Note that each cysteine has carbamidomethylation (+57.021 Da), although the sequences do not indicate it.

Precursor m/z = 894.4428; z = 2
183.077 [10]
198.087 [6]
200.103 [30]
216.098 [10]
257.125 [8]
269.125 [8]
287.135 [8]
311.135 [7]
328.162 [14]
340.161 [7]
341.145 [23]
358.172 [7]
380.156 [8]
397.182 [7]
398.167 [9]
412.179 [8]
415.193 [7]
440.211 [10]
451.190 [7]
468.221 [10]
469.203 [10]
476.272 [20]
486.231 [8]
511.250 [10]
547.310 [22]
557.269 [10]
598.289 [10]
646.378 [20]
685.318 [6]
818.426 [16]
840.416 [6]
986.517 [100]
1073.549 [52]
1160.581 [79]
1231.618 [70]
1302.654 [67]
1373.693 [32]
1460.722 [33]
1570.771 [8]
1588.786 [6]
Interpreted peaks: y_4 (476.272), y_5 +A (547.310), y_6 +V (646.378), y_8 +GD (818.426), y_10 +PA (986.517), y_11 +S (1073.549), y_12 +S (1160.581), y_13 +A (1231.618), y_14 +A (1302.654), y_15 +A (1373.693), y_16 +S (1460.722), y_17 +Q (1588.786), b_2 +AQ (200.103), b_3 +Q (328.162), b_4 +S (415.193), b_5 +A (486.231), b_6 +A (557.269), y_17-18 (1570.771), b_2-17 (183.077), b_3-17 (311.135), b_4-18 (397.182), b_4-17 (398.167), b_5-18 (468.221), b_5-17 (469.203), internal QS-18 (198.087), internal QS (216.098), internal QQ (257.125), internal QSA-18 (269.125), internal QSA (287.135), internal PAGD (341.145), internal QSAA (358.172), internal PAGDV (440.211), internal PAGDVA (511.250)
Assignment: AQQSAAASSPAGDVASLEK
Estimated probability: 0.99
Precursor mass error: +0.7 ppm
Matched intensity: 94%
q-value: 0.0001
Species: Trichoplusia ni

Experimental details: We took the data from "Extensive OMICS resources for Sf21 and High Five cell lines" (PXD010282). The study covers Spodoptera frugiperda and Trichoplusia ni. Recorded for this sample: strain: High Five; material: cells; extract: tryptic peptides, high pH reversed-phase prefractionated; method: MaxQuant Andromeda peak list, HCD FTMS. Enzymatic digestion was performed using trypsin. Processing: isotope clusters collapsed and converted to charge 1; other peaks left as measured.